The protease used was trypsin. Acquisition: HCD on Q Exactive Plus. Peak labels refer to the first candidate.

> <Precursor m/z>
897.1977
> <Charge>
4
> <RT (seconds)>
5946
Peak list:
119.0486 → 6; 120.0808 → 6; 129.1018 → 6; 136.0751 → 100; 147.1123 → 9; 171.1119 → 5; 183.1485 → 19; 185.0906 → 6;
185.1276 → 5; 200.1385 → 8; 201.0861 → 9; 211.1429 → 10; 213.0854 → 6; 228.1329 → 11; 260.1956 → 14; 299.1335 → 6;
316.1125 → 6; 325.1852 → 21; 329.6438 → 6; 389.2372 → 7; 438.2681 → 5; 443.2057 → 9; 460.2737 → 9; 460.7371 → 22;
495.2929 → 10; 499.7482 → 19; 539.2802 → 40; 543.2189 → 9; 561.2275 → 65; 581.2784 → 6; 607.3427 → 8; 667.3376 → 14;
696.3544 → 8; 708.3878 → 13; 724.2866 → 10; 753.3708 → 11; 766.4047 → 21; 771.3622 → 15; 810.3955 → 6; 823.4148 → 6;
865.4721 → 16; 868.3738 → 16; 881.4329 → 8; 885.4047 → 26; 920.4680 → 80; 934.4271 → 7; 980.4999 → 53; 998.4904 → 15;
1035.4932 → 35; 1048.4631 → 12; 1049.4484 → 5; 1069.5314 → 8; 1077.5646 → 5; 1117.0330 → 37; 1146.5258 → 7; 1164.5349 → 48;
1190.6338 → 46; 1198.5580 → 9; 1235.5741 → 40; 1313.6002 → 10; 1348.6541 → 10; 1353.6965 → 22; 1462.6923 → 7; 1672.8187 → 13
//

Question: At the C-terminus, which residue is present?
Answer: Lysine (K).

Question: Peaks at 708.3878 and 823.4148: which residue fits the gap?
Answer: That is a gap of 115.0270, so it matches aspartate (D) (residue mass 115.0269).

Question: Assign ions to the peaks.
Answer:
147.1123 → y1 +K
260.1956 → y2 +L
389.2372 → y3 +E
460.2737 → y4 +A
607.3427 → y5 +F
708.3878 → y6 +T
823.4148 → y7 +D
920.4680 → y8 +P
460.7371 → y8 2+
1035.4932 → y9 +D
1164.5349 → y10 +E
1235.5741 → y11 +A
1348.6541 → y12 +L
1462.6923 → y13 +N
1672.8187 → y15 +PL
1117.0330 → y21 2+
1198.5580 → y22 2+ +Y
171.1119 → b2 +VA
228.1329 → b3 +G
495.2929 → b6 +GPL
667.3376 → b8 +GD
766.4047 → b9 +V
865.4721 → b10 +V
980.4999 → b11 +D
1190.6338 → b13 +PI
1353.6965 → b14 +Y
129.1018 → y1-H2O
1146.5258 → y10-H2O
200.1385 → a3
183.1485 → PL-CO internal
185.0906 → DP-CO internal
185.1276 → LA internal
201.0861 → AE internal
211.1429 → PL internal
213.0854 → DP internal
299.1335 → PGGS internal
316.1125 → AED internal
325.1852 → PLN internal
438.2681 → PLNL internal
561.2275 → PGGSFD internal
120.0808 → immonium F
136.0751 → immonium Y

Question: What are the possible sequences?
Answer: VAGGPLGDVVDPIYPGGSFDPLNLAEDPDTFAELK, probability 99%

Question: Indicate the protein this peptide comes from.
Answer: Chlorophyll a-b binding protein, chloroplastic (AXG93_3698s1160, A0A176VXF1), residues 176 to 210 (shared; other genes: 5).

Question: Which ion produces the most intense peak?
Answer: That's immonium Y at m/z 136.0751, in other words the immonium ion of tyrosine.

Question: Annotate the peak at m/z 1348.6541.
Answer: m/z 1348.6541 = y12; the last 12 residues (LAEDPDTFAELK), charge 1+.